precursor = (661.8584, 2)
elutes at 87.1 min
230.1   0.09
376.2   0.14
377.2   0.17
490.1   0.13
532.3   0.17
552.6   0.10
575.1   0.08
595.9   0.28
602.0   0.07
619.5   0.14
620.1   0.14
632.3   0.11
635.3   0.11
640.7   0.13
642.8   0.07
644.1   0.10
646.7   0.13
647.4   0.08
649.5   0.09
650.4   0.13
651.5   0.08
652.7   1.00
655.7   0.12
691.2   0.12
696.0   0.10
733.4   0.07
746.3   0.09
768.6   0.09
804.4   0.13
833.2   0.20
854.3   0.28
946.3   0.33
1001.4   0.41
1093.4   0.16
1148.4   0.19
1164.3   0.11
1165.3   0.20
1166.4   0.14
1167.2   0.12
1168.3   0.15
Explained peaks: 632.3 -> y4, 746.3 -> y5 +N, 833.2 -> y6 +S, 946.3 -> y7 +L, 377.2 -> b1 +(tmt)-F, 490.1 -> b2 +L, 691.2 -> b4 +SN, 854.3 -> b5 +Y, 1001.4 -> b6 +F, 1148.4 -> b7 +F, 652.7 -> precursor-18^2
Best match: (tmt)-FLSNYFFR
Est. probability: 99%
Modifications: a TMT 6/10/11-plex tag on the N-terminus
Calculated mass: 1321.7022 Da
Precursor error: +0.0 ppm
Share of listed intensity explained: 46%
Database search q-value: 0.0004
Protein: Uronyl 2-sulfotransferase (Ust, Q8BUB6)
Residues: 196-203
Taxon: Mus musculus

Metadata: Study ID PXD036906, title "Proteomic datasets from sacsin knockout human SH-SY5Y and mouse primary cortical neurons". Material from Mus musculus was analysed. The digest was prepared with trypsin. Ion dissociation was performed by CID. Low-resolution MS/MS; allow 0.5 m/z on fragment masses.